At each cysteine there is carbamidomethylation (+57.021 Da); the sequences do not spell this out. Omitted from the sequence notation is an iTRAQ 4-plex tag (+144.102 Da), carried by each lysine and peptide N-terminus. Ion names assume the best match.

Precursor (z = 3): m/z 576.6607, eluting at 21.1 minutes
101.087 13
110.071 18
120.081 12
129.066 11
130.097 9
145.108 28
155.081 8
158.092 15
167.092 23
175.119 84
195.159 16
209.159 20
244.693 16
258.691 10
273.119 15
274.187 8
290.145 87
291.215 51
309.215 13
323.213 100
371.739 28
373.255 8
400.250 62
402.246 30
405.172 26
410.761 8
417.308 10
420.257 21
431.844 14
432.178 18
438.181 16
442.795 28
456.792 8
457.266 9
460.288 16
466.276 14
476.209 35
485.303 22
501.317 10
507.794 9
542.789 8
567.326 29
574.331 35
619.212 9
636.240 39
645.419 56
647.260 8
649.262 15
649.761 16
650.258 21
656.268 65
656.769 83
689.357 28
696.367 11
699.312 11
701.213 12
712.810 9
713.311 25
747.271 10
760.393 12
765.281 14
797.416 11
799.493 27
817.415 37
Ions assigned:
y1 +K: 291.215
y2 +E: 420.257
y3 +F: 567.326
y4 +E: 696.367
y5 +T: 797.416
b1 +K: 417.308
b1++: 209.159
b3 +ID: 645.419
b3++: 323.213
b5++ +AS: 402.246
b6++ +Q: 466.276
y1-NH3: 274.187
b6-H2O++: 457.266
b7-H2O++: 507.794
F immonium: 120.081
tag ion: 145.108
Proposed sequence: KIDASQTEFEK
Assignment confidence: 0.90
Mods: only the fixed ones; Elemental formula: C68[13C]9H126N17[15N]3O24; Theoretical neutral mass: 1726.9467 Da; Intensity explained: 27%; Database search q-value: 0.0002; Protein match: Protein transport protein Sec31A (SEC31A, O94979); Position in protein: 461-471; Taxon: Homo sapiens; Precursor neutral mass: 1726.960 Da

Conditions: The origin of the sample is Homo sapiens. Sample details: material: brain vessel tissue; groups in itraq mix: control and three intracranial aneurysm subgroups (pooled). The protease here was trypsin. Precursors were fragmented using HCD; instrument: LTQ Orbitrap.